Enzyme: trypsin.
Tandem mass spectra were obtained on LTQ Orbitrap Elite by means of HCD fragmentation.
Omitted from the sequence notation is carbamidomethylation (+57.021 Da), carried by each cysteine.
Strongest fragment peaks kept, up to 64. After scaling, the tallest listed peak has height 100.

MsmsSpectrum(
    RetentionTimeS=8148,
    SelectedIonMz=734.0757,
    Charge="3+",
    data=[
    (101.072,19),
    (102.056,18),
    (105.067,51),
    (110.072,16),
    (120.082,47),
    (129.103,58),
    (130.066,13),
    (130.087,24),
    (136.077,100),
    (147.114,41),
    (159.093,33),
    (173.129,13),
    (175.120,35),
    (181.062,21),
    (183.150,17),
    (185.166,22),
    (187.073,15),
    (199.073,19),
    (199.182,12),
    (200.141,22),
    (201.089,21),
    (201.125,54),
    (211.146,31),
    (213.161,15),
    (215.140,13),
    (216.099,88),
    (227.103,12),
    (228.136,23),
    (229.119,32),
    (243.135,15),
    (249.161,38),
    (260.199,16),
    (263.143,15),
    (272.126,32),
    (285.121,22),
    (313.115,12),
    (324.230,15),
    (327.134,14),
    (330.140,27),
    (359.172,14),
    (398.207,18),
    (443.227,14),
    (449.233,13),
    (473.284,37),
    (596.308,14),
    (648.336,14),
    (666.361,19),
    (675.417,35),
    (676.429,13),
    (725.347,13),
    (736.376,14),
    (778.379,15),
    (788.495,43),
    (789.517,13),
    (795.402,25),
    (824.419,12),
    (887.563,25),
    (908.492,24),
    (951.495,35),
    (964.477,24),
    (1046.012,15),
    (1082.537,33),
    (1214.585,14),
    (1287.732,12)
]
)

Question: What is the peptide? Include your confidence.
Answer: SQNLLNDKWDVVLSNTLIK (confidence 0.99)

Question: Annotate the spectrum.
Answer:
216.099 b2
129.103 y1-H2O
788.495 y7
147.114 y1
675.417 y6
159.093 imm(W)
1082.537 b9-NH3
330.140 b3
887.563 y8
130.087 y1-NH3
199.073 b2-NH3
101.072 imm(Q)
260.199 y2
648.336 b11-H2O++
443.227 b4
1214.585 b10
1287.732 y11
313.115 b3-NH3

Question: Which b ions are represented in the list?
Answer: b2, b3, b4 and b10.

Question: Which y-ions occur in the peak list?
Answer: y1, y2, y6, y7, y8 and y11.

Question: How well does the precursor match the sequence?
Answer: Since the calculated m/z is 734.0706, the error works out to +7.0 ppm.

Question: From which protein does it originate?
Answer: MICOS complex subunit MIC10 (CAALFM_C404970CA, A0A1D8PM81), residues 16 to 34.